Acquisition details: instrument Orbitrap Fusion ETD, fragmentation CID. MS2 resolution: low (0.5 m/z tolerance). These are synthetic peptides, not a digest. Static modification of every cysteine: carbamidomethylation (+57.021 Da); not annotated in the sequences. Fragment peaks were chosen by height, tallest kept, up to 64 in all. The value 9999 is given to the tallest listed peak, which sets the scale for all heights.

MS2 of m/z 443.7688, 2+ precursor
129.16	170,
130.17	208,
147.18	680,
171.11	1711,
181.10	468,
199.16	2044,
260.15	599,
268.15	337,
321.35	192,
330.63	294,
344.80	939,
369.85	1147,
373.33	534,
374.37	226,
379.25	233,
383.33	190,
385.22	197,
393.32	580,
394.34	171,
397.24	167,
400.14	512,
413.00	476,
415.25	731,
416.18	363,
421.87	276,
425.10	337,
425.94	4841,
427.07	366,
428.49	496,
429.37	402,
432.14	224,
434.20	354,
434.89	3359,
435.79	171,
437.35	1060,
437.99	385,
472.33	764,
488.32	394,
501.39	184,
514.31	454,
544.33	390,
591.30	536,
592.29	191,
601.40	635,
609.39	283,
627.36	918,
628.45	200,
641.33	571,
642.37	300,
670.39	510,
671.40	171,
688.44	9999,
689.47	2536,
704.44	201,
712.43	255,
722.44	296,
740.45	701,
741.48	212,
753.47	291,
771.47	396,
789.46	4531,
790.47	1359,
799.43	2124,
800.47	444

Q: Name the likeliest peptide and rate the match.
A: PTSEVLLK
Posterior probability: 99%

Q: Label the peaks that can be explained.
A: {"y1-H2O": 129.16, "y1-NH3": 130.17, "y1": 147.18, "a2": 171.11, "b2-H2O": 181.10, "b2": 199.16, "y2": 260.15, "b3-H2O": 268.15, "y6++": 344.80, "y3": 373.33, "b4-H2O": 397.24, "b4": 415.25, "parent-H2O++": 434.89, "y4": 472.33, "b5": 514.31, "y5": 601.40, "b6-H2O": 609.39, "b6": 627.36, "b6 M+1": 628.45, "y6-H2O": 670.39, "y6": 688.44, "y6 M+1": 689.47, "a7": 712.43, "b7-H2O": 722.44, "b7": 740.45, "b7 M+1": 741.48, "y7-H2O": 771.47, "y7": 789.46, "y7 M+1": 790.47}

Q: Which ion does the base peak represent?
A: m/z 688.44 is identified as y6, representing the last 6 residues (SEVLLK), charge 1+.

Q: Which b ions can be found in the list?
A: b2, b4, b5, b6 and b7.